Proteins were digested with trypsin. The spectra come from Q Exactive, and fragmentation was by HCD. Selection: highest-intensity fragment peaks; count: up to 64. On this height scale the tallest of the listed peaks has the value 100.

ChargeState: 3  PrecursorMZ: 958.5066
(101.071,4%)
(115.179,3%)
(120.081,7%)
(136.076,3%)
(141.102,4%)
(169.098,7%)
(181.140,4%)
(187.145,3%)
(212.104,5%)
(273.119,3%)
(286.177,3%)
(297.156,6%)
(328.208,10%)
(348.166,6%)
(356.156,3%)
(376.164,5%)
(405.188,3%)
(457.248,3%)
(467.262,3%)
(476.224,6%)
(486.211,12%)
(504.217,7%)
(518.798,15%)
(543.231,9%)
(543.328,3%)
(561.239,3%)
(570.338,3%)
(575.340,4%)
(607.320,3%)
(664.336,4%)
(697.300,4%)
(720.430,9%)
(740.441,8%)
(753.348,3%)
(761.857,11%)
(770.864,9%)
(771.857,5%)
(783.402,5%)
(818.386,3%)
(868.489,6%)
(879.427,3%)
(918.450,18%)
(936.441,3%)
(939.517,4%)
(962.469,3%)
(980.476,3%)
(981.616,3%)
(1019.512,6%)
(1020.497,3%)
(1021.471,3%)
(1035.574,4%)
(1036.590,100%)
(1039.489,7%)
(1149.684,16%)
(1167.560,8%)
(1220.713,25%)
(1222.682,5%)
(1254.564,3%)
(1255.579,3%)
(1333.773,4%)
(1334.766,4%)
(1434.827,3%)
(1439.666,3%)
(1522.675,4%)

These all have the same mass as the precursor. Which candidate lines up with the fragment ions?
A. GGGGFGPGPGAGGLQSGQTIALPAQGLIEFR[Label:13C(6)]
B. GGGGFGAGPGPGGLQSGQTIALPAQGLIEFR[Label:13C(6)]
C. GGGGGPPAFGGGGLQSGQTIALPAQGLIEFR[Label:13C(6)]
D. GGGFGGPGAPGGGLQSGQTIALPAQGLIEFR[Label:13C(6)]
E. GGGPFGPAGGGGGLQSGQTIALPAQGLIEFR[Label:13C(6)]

B, i.e. GGGGFGAGPGPGGLQSGQTIALPAQGLIEFR[Label:13C(6)]. Matches (b and y ions) = 19 for A, 21 for B, 18 for C, 19 for D and 18 for E.

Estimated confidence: very high
Ions assigned:
y(1)	181.140
y(2)	328.208
y(3)	457.248
y(4)	570.338
y(6)	740.441
y(7)	868.489
y(8)	939.517
y(9)	1036.590
y(9)++	518.798
y(10)	1149.684
y(10)++	575.340
y(11)	1220.713
y(12)	1333.773
y(13)	1434.827
b(5)	376.164
b(7)	504.217
b(8)	561.239
b(14)	1039.489
b(15)	1167.560
b(16)	1254.564
b(18)	1439.666
b(7)-H2O	486.211
b(8)-H2O	543.231
b(10)-H2O	697.300
b(14)-H2O	1021.471
b(19)-H2O	1522.675
a(5)	348.166
a(7)	476.224
internal PA-CO	141.102
internal PA	169.098
internal GPG	212.104
internal QSG	273.119
internal TIA	286.177
internal PAQ	297.156
internal PAQGL	467.262
Imm-Q	101.071
Imm-F	120.081
b(16) 13C	1255.579
y(12) 13C	1334.766